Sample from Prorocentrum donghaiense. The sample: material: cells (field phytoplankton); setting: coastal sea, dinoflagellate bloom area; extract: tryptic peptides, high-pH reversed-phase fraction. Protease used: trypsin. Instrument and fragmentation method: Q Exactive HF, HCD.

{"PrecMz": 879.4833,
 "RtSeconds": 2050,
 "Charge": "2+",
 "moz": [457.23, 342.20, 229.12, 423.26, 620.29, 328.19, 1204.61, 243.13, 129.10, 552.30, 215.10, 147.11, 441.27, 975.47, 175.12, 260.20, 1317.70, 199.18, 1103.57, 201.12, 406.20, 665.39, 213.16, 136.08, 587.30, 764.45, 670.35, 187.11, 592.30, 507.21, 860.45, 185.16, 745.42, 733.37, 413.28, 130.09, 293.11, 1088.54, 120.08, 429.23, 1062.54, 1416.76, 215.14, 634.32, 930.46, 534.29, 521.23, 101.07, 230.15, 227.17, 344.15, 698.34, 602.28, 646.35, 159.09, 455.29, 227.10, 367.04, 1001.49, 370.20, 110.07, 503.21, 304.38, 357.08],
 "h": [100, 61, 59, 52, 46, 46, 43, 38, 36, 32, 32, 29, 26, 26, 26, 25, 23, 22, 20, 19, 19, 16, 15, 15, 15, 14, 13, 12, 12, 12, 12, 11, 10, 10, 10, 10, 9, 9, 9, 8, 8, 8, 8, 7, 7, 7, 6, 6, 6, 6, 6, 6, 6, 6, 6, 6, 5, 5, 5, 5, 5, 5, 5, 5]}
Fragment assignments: y1 = 175.12; a2 = 201.12; b2 = 229.12; b3 = 342.20; a4 = 413.28; b4-H2O = 423.26; b4 = 441.27; internal-EIVI = 455.29; y6 = 646.35; y7 = 745.42; y8 = 860.45; y9 = 975.47; y10 = 1103.57; y11 = 1204.61; y12 = 1317.70; y13 = 1416.76
Potential peptides: {"VEIVITKDDVATVAER": 0.99}
Modifications: none
Elemental formula: C76H132N20O27
Calculated monoisotopic mass: 1756.9571 Da
Mass error: -2.9 ppm
Matched intensity: 35%
Bond coverage: 10 of 15